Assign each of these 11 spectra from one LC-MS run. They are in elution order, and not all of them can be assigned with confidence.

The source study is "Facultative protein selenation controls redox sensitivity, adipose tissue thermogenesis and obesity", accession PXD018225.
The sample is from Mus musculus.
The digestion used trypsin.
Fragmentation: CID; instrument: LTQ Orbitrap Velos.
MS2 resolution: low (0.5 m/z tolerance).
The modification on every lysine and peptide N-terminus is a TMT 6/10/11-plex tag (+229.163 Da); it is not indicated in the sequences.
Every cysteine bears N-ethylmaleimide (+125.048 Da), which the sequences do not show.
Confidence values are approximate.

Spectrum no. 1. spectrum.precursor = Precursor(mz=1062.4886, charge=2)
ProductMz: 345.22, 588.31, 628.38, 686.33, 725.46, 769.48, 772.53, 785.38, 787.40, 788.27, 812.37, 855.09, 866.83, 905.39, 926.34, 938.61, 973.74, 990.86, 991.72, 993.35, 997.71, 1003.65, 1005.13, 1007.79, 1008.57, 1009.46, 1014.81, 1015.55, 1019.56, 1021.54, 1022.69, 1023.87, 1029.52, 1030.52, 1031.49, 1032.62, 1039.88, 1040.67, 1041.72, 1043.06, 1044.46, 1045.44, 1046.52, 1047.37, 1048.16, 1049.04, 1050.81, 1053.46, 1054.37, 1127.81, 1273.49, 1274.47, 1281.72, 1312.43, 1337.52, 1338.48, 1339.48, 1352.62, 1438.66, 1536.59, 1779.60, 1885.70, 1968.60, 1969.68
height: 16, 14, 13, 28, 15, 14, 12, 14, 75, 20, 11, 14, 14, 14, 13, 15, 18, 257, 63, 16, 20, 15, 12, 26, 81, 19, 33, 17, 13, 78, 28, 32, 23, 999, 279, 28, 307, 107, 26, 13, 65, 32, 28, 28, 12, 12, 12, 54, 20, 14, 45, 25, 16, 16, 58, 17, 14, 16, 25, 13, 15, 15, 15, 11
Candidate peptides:
1) DCLTPMGM[+15.9949]TSENVAER (possible, 60%)
2) DCLTPM[+15.9949]GMTSENVAER (unlikely, 30%)
Precursor neutral mass: 2122.963 Da
Fragment annotation for the first candidate:
1337.52  y12
1438.66  y13 +T
686.33  b3 +DCL
997.71  b6-H2O
1044.46  a7
1053.46  precursor-H2O++
1338.48  y12 iso1

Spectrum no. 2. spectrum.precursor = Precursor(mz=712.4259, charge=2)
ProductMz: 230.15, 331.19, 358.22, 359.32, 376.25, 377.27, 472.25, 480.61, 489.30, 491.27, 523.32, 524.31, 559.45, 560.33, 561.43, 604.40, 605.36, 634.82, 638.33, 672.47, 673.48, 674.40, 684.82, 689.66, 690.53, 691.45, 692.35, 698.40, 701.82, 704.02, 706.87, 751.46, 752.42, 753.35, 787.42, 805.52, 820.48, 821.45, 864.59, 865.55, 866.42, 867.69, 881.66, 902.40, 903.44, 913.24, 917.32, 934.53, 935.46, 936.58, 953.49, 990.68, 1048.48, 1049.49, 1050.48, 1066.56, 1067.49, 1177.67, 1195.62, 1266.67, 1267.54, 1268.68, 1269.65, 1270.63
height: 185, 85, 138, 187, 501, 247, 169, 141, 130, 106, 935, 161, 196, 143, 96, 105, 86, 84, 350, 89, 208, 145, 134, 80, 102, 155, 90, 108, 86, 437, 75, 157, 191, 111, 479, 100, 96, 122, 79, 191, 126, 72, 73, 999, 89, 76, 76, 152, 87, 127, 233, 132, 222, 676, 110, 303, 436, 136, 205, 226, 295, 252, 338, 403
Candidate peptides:
1) QMALFLDK (confident, 99%)
Elemental formula: C60[13C]8H112N12[15N]2O16S
Explained intensity: 17%
Bonds covered: 7 of 7
Precursor neutral mass: 1422.837 Da
Fragment annotation:
376.25  y1 +K
491.27  y2 +D
604.40  y3 +L
751.46  y4 +F
864.59  y5 +L
1066.56  y7 +MA
358.22  b1 +Q
489.30  b2 +M
673.48  b4 +AL
820.48  b5 +F
1048.48  b7 +LD
917.32  y6-H2O
472.25  b2-NH3

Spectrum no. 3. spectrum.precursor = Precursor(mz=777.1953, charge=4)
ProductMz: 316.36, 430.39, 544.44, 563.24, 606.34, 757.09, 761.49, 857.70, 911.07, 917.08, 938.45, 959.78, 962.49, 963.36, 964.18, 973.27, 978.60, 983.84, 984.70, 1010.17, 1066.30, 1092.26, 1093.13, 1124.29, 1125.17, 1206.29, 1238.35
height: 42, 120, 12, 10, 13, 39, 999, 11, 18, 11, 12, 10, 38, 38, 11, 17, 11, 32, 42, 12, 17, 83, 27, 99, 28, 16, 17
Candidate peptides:
1) M[+15.9949]VNSNLASVEELKEIDVEVRK (probable, 90%)
Elemental formula: C126[13C]12H236N31[15N]3O43S
Explained intensity: 15%
Bonds covered: 2 of 20
Precursor neutral mass: 3104.752 Da
Fragment annotation:
316.36  y3++ +VRK
430.39  y5++ +VE
1124.29  b16++

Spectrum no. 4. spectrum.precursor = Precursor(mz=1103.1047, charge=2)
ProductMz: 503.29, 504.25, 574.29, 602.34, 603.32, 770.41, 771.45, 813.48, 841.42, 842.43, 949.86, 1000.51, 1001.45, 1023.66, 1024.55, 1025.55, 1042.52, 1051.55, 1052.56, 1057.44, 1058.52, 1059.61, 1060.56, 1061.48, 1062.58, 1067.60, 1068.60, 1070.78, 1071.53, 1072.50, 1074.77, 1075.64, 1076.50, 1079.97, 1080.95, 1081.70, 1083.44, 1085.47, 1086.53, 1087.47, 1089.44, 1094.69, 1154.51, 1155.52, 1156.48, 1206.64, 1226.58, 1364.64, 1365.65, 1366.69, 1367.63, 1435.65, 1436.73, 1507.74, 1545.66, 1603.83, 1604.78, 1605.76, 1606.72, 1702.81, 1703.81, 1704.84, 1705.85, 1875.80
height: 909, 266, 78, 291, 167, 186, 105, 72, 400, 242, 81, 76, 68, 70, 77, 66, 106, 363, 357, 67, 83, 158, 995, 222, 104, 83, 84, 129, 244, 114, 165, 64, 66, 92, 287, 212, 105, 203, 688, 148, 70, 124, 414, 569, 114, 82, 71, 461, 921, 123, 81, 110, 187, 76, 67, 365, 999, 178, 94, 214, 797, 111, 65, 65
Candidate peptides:
1) TGDVPAAPLPGPPNITMATR (probable, 90%)
Elemental formula: C94[13C]4H162N25[15N]O29S
Explained intensity: 32%
Bonds covered: 7 of 19
Precursor neutral mass: 2204.195 Da
Fragment annotation:
1000.51  y9
1057.44  y10 +G
1154.51  y11 +P
1364.64  y13 +PL
1435.65  y14 +A
1603.83  y16 +PA
1702.81  y17 +V
503.29  b3 +TGD
602.34  b4 +V
770.41  b6 +PA
841.42  b7 +A
1051.55  b9 +PL
574.29  a4
813.48  a7
1023.66  a9
504.25  b3 iso1
771.45  b6 iso1
842.43  b7 iso1

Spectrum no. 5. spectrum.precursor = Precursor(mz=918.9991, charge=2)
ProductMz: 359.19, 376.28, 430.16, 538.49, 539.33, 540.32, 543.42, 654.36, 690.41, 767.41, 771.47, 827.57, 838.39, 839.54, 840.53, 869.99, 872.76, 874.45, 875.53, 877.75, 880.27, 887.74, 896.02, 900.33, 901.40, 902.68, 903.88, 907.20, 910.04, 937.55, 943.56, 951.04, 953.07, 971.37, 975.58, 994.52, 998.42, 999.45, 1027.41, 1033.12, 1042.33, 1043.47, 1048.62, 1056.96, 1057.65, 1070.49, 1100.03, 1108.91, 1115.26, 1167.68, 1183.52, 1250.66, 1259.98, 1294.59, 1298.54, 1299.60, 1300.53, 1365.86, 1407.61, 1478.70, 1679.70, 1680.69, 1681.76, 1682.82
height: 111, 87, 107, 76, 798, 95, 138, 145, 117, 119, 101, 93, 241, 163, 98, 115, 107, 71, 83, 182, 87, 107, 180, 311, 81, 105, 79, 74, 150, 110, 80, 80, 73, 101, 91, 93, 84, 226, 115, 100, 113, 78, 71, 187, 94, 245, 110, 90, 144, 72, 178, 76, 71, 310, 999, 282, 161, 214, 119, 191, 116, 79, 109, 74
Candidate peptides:
1) EAICEVALDYK (confident, 99%)
Elemental formula: C77[13C]8H135N15[15N]2O25S
Explained intensity: 56%
Bonds covered: 10 of 10
Precursor neutral mass: 1835.984 Da
Fragment annotation:
376.28  y1 +K
539.33  y2 +Y
654.36  y3 +D
767.41  y4 +L
838.39  y5 +A
937.55  y6 +V
1294.59  y8 +CE
1407.61  y9 +I
1478.70  y10 +A
359.19  b1 +E
430.16  b2 +A
543.42  b3 +I
771.47  b4 +C
900.33  b5 +E
999.45  b6 +V
1070.49  b7 +A
1183.52  b8 +L
1298.54  b9 +D
1048.62  y7-H2O
910.04  precursor-H2O++
540.32  y2 iso1
839.54  y5 iso1
901.40  b5 iso1
1299.60  b9 iso1

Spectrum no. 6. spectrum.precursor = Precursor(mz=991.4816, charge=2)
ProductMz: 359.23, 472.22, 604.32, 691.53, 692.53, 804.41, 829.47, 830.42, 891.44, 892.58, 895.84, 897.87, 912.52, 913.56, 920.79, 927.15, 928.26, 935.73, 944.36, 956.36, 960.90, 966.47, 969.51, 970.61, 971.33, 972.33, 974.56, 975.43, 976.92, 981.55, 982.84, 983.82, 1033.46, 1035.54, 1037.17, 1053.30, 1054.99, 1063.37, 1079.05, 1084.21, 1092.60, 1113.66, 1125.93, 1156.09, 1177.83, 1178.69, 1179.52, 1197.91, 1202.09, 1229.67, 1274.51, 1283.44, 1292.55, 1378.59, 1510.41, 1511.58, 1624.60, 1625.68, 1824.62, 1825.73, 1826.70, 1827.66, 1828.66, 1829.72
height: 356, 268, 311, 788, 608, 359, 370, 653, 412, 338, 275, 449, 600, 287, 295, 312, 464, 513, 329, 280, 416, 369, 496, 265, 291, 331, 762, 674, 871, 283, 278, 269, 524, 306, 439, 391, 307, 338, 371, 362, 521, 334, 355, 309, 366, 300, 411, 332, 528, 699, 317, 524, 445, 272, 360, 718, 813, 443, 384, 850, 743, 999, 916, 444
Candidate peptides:
1) EICCYSISCK (probable, 90%)
Elemental formula: C81[13C]8H138N16[15N]2O26S3
Explained intensity: 12%
Bonds covered: 7 of 9
Precursor neutral mass: 1980.949 Da
Fragment annotation:
604.32  y2 +CK
691.53  y3 +S
804.41  y4 +I
891.44  y5 +S
1510.41  y8 +CCY
359.23  b1 +E
472.22  b2 +I
928.26  b4 +CC
1378.59  b8

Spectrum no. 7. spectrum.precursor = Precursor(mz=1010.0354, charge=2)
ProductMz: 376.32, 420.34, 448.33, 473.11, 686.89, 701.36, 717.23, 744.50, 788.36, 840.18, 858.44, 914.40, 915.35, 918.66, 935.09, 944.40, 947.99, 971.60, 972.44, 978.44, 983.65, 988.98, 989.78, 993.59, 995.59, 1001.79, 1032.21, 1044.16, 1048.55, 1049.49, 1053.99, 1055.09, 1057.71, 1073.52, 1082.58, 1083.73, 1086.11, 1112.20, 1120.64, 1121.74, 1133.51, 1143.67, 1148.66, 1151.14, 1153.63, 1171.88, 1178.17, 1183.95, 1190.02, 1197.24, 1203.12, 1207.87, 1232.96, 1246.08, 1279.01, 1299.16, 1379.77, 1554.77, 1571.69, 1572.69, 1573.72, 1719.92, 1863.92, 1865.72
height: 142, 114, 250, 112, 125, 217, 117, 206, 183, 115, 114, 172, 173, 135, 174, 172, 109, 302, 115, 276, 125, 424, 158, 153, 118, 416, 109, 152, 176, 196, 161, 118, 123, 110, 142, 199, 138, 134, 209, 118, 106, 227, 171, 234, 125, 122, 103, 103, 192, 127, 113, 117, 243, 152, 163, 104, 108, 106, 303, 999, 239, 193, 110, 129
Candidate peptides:
1) AFPANGALFLAYEYSR (probable, 90%)
Elemental formula: C93[13C]4H140N21[15N]O25
Explained intensity: 18%
Bonds covered: 5 of 15
Precursor neutral mass: 2018.056 Da
Fragment annotation:
717.23  y5
788.36  y6 +A
1048.55  y8 +FL
1571.69  y14
448.33  b2 +AF
858.44  b7
971.60  b8 +L
1143.67  y9-H2O
1554.77  y14-NH3
420.34  a2
972.44  b8 iso1

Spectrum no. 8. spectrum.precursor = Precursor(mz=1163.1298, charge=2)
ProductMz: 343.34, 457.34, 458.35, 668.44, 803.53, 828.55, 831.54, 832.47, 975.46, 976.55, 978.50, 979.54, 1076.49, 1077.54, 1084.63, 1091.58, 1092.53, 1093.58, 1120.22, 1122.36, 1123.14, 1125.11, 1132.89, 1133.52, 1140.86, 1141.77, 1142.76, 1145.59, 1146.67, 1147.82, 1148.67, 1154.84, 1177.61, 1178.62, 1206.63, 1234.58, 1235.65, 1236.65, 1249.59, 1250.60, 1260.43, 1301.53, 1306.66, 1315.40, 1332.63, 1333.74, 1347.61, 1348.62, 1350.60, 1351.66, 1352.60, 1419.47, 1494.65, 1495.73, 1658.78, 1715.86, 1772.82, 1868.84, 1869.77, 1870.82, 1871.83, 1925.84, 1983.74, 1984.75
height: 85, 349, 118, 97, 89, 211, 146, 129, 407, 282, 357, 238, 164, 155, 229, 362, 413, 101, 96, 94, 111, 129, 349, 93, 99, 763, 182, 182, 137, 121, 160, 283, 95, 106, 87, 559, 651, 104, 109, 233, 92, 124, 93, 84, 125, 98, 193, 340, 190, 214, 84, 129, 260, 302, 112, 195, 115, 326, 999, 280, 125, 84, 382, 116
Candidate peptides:
1) LNPGGYFIGTTPNSFELIR (confident, 99%)
Elemental formula: C105[13C]4H166N25[15N]O30
Explained intensity: 37%
Bonds covered: 9 of 18
Precursor neutral mass: 2324.245 Da
Fragment annotation:
975.46  y8
1076.49  y9 +T
1177.61  y10 +T
1234.58  y11 +G
1347.61  y12 +I
1494.65  y13 +F
1868.84  y17
343.34  b1 +L
457.34  b2 +N
668.44  b5 +PGG
831.54  b6 +Y
978.50  b7 +F
1091.58  b8 +I
1148.67  b9 +G
1249.59  b10 +T
1350.60  b11 +T
1332.63  b11-H2O
458.35  b2 iso1
976.55  y8 iso1
979.54  b7 iso1
1333.74  b11-H2O iso1
1495.73  y13 iso1

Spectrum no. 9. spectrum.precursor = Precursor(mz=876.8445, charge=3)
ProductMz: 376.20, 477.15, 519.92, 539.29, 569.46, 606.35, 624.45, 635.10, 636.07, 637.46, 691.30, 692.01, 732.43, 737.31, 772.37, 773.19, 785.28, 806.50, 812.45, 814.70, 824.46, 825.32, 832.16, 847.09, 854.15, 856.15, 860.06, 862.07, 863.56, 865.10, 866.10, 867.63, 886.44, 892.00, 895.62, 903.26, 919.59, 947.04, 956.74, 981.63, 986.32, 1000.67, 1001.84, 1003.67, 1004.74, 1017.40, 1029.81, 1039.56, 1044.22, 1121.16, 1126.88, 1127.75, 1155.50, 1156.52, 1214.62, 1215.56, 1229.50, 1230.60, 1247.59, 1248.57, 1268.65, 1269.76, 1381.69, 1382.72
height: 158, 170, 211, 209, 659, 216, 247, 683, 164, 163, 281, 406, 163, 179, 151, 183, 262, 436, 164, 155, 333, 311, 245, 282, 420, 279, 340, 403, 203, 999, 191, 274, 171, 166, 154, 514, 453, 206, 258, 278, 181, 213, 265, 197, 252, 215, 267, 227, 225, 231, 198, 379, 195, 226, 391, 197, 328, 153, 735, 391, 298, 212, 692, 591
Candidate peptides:
1) LNPSLSQSVILPGGLVSMETK (probable, 90%)
Elemental formula: C111[13C]8H204N26[15N]2O35S
Explained intensity: 31%
Bonds covered: 7 of 20
Precursor neutral mass: 2627.512 Da
Fragment annotation:
376.20  y1 +K
477.15  y2 +T
606.35  y3 +E
824.46  y5 +SM
1247.59  y10
624.45  y10++
1155.50  b9
1268.65  b10 +I
635.10  b10++
1381.69  b11 +L
691.30  b11++
903.26  b16++
1039.56  b8-NH3
1248.57  y10 iso1
1269.76  b10 iso1
1382.72  b11 iso1

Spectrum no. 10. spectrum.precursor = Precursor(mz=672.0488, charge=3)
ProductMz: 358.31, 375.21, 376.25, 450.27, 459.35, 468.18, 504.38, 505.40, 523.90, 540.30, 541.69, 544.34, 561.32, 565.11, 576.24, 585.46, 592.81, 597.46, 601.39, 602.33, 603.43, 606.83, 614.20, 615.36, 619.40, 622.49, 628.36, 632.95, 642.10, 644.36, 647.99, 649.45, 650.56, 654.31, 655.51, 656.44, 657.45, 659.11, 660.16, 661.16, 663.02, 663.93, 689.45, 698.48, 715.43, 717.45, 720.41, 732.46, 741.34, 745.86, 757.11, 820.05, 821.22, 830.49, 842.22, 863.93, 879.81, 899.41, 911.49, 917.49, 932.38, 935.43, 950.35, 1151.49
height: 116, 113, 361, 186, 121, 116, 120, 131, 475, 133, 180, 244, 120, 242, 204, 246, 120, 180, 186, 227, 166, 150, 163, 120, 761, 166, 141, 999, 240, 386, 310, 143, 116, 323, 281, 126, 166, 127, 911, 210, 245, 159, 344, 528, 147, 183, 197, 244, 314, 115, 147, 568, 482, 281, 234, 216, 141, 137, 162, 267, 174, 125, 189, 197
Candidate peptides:
1) VSLENYFSLLNEK (probable, 90%)
Elemental formula: C87[13C]8H150N18[15N]2O27
Explained intensity: 36%
Bonds covered: 7 of 12
Precursor neutral mass: 2013.125 Da
Fragment annotation:
376.25  y1 +K
505.40  y2 +E
619.40  y3 +N
732.46  y4 +L
932.38  y6 +SL
540.30  y7++ +F
935.43  b6
468.18  b6++
585.46  b8++ +FS
642.10  b9++ +L
698.48  b10++ +L
820.05  b12++ +NE
358.31  y1-H2O
601.39  y3-H2O
602.33  y3-NH3
715.43  y4-NH3
632.95  b9-H2O++
689.45  b10-H2O++

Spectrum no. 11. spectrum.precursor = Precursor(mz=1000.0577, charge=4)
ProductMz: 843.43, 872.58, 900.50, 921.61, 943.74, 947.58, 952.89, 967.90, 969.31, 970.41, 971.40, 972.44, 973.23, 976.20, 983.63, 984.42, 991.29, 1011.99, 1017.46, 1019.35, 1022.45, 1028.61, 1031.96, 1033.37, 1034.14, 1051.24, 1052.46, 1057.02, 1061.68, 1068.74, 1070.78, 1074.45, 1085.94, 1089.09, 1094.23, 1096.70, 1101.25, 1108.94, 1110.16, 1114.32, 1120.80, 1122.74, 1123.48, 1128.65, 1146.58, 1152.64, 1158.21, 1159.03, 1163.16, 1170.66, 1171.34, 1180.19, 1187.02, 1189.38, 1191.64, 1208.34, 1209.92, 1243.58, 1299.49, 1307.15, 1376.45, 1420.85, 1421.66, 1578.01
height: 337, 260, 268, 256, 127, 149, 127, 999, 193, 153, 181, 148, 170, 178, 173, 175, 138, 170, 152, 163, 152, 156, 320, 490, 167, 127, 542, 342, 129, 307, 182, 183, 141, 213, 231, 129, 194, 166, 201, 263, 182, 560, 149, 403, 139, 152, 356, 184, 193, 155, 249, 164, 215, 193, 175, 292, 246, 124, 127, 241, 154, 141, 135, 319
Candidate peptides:
1) QGFDLNIPGGEIDTSLKAPDVDVSVAGPDAALK (probable, 90%)
Elemental formula: C169[13C]12H293N40[15N]3O57
Explained intensity: 22%
Bonds covered: 10 of 32
Precursor neutral mass: 3996.202 Da
Fragment annotation:
843.43  y6
900.50  y7 +G
971.40  y8 +A
1031.96  y27+++
1017.46  b7
1114.32  b8 +P
1171.34  b9 +G
1122.74  b17++
1158.21  b18++ +A
1420.85  b23++
1578.01  b27++